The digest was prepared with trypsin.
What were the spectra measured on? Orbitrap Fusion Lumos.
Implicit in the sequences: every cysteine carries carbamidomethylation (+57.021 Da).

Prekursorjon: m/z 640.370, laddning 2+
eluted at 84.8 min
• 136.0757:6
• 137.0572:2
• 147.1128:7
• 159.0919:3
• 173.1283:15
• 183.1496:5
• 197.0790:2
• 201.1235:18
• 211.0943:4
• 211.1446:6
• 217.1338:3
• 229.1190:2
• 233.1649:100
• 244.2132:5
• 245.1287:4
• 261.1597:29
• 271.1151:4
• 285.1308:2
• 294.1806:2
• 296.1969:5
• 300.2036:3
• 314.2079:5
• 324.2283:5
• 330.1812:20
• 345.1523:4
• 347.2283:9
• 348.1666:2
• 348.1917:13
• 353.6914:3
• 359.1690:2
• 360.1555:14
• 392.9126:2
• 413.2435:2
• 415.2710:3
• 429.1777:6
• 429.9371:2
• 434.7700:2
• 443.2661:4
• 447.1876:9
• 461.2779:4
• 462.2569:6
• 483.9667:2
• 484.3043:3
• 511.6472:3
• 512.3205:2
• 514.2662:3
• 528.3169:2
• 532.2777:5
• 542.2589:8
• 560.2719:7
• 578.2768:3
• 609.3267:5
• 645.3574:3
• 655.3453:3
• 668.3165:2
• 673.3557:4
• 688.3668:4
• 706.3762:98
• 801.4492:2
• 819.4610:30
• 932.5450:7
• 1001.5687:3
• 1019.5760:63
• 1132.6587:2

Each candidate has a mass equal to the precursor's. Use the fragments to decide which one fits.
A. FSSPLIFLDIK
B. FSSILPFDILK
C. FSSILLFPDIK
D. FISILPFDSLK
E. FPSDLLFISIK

D, that is, FISILPFDSLK. Match counts for b and y ions: 4 for A, 3 for B, 2 for C, 13 for D and 7 for E.

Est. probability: 99%
Ion assignments: a2 233.1649, y6 706.3762, y9 1019.5760, y7 819.4610, b2 261.1597, b3-H2O 330.1812, int(IS) 201.1235, int(IS-CO) 173.1283, int(PFD) 360.1555, b3 348.1917, y3 347.2283, int(PFDS) 447.1876, y1 147.1128, int(PFDSL) 560.2719, y8 932.5450, y4 462.2569, int(LP) 211.1446, int(LP-CO) 183.1496, int(ISI) 314.2079, int(ISI-H2O) 296.1969, y5 609.3267, int(ILP) 324.2283, b4-H2O 443.2661, b4 461.2779, y6-H2O 688.3668, int(PF) 245.1287, int(PF-CO) 217.1338, y9-H2O 1001.5687, y6++ 353.6914, y10 1132.6587, y7-H2O 801.4492